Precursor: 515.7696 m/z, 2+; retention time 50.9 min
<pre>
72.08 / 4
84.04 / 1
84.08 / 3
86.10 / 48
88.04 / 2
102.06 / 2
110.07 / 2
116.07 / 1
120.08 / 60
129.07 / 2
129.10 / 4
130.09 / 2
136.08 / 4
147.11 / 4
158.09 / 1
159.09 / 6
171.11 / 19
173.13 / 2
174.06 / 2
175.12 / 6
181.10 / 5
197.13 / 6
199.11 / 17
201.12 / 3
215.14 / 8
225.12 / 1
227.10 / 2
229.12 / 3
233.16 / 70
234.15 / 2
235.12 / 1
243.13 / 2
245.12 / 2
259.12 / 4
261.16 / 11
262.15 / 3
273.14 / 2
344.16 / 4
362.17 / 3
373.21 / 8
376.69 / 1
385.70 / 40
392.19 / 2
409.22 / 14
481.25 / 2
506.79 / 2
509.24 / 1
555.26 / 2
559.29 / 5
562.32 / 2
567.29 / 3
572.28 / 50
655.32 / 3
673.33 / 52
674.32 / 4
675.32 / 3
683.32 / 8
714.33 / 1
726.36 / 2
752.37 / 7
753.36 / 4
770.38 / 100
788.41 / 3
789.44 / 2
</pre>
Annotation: 175.12 = y1 +R, 262.15 = y2 +S, 409.22 = y3 +F, 572.28 = y4 +Y, 673.33 = y5 +T, 770.38 = y6 +P, 385.70 = y6²⁺, 261.16 = b2 +FL, 158.09 = y1-NH3, 245.12 = y2-NH3, 392.19 = y3-NH3, 555.26 = y4-NH3, 655.32 = y5-H2O, 752.37 = y6-H2O, 753.36 = y6-NH3, 376.69 = y6-H2O²⁺, 233.16 = a2, 171.11 = int PT-CO, 181.10 = int PT-H2O, 199.11 = int PT, 344.16 = int PTY-H2O, 362.17 = int PTY, 509.24 = int PTYF, 86.10 = imm. L/I, 120.08 = imm. F, 136.08 = imm. Y
Call: FLPTYFSR
Probability: 0.99
Mods: none | Calculated mass: 1029.5284 Da | Precursor error: -3.6 ppm | Backbone bonds with an ion: 6 of 7 | Taxon: Sordaria macrospora | Observed mass: 1029.525 Da

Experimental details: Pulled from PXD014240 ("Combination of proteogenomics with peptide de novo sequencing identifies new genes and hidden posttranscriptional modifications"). Derived from Sordaria macrospora. Recorded for this sample: strain: R19027 (wild type); genotype: wild type; genome: PRJNA391581; material: mycelium; time: 7 days; medium: BMM liquid medium; method: trypsin digestion, pH 8. Proteins were cut into peptides with trypsin.